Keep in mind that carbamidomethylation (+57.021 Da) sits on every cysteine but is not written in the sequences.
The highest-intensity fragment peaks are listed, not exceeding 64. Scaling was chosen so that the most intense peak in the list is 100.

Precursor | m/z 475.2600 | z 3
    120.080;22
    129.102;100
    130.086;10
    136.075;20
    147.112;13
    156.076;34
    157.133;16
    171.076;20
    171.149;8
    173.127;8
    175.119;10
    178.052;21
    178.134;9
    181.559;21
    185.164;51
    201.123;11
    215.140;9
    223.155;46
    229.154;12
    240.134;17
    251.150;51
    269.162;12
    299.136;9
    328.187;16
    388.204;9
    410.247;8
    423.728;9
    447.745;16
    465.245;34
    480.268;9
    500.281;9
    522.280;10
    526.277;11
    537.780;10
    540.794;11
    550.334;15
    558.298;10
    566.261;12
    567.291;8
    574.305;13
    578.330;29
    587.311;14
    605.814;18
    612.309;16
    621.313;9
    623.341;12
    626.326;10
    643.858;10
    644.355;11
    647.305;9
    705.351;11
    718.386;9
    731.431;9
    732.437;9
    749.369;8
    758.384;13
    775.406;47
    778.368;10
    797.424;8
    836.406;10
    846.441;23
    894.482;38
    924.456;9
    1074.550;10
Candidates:
- HLVDLAGSERQAK | secure
Formula: C60H102N20O20
Precursor error: +0.2 ppm
Bonds covered: 8 of 12
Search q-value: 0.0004
Source protein: Kinesin-like protein KIF3A (KIF3A, Q9Y496)
Residues: 247-259
Taxon: Homo sapiens
Specificity: one end was not made by the enzyme
Order not shown by the fragments: S8-A12
Ions assigned: 129.102 is y1-H2O; 251.150 is b2; 775.406 is y7; 223.155 is a2; 465.245 is b4; 578.330 is b5; 846.441 is y8; 328.187 is int LVD; 550.334 is a5; 587.311 is y11^2+; 147.112 is y1; 758.384 is y7-NH3; 201.123 is y2-NH3; 644.355 is y12^2+ iso1; 537.780 is y10^2+; 130.086 is y1-NH3; 1074.550 is y10; 643.858 is y12^2+; 480.268 is y9^2+; 423.728 is y8^2+; 718.386 is y6; 388.204 is y7^2+

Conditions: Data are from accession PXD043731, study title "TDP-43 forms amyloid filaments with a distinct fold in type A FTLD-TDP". Sample species: Homo sapiens. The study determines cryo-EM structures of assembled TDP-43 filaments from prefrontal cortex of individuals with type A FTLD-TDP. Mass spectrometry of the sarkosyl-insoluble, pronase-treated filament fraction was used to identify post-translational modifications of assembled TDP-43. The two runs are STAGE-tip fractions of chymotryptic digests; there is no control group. Proteolysis was carried out with chymotrypsin. The instrument was Orbitrap Eclipse, and the fragmentation method was HCD.